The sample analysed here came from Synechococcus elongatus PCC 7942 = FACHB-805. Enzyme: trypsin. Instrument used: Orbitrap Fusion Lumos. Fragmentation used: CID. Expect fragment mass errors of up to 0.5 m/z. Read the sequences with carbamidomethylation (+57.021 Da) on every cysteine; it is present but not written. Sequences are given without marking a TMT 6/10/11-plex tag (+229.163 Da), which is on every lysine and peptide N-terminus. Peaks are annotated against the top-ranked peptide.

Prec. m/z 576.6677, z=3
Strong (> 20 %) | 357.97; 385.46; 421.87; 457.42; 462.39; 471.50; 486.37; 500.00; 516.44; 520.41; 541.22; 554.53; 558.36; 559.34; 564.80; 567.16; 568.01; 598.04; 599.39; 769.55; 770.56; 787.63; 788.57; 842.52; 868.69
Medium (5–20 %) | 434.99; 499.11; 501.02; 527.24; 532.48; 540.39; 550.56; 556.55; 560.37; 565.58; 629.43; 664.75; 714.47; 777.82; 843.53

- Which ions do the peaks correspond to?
  516.44 y4, 629.43 y5 +L, 787.63 y7 +GT, 486.37 b2 +QQ, 599.39 b3 +L, 714.47 b4 +D, 842.52 b5 +Q, 471.50 b6(2+) +V, 500.00 b7(2+) +G, 550.56 b8(2+) +T, 664.75 b10(2+) +LD, 777.82 b12(2+) +LL, 598.04 b9-H2O(2+), 788.57 y7 iso1, 843.53 b5 iso1

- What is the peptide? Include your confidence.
  QQLDQVGTLDLLR, confident, 99%

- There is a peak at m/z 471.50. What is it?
  The peak at m/z 471.50 is the ion b6(2+), which here means the first 6 residues (QQLDQV), charge 2+.